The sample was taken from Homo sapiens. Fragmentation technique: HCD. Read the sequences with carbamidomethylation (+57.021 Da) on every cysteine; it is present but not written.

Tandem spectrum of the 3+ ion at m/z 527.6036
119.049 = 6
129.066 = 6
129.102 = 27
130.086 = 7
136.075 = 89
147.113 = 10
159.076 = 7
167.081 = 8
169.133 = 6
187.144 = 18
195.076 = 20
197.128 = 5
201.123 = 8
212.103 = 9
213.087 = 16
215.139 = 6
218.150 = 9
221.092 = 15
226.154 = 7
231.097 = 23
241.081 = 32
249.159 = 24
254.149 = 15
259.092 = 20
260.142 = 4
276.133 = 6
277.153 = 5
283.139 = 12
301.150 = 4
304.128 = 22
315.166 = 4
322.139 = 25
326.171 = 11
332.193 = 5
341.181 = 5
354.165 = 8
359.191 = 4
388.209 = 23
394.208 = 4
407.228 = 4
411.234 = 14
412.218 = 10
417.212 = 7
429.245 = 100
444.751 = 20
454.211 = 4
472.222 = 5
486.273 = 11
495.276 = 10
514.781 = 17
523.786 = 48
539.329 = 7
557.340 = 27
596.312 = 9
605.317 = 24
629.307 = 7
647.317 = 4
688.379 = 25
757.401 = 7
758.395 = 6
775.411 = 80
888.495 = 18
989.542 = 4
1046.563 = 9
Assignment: EEIYGTISMKPNAK (0.99)
Calculated mass: 1579.7916 Da | Matched intensity: 85% | Backbone bonds with an ion: 12 of 13
Peak identities: y4 (429.245), Imm-Y (136.075), y7 (775.411), y10(2+) (523.786), b2-18 (241.081), y5 (557.340), y1-18 (129.102), internal-YGT (322.139), y6 (688.379), y11(2+) (605.317), internal-IY-28 (249.159), y7(2+) (388.209), a2 (231.097), internal-YGT-18 (304.128), y8(2+) (444.751), b2 (259.092), y8 (888.495), internal-TI-28 (187.144), y10-18(2+) (514.781), internal-YG (221.092), y4-18 (411.234), internal-PNA (283.139), y9-18(2+) (486.273), y9(2+) (495.276), y1 (147.113), y4-17 (412.218), internal-PN (212.103), y2 (218.150), y10 (1046.563), y11-18(2+) (596.312), b3-18 (354.165), y2-17 (201.123), y1-17 (130.086), internal-KP (226.154), internal-GT (159.076), y7-18 (757.401), internal-TI (215.139), y3 (332.193), internal-IY (277.153), internal-TI-18 (197.128), internal-GTIS (359.191), internal-MK (260.142), y3-17 (315.166), y9 (989.542)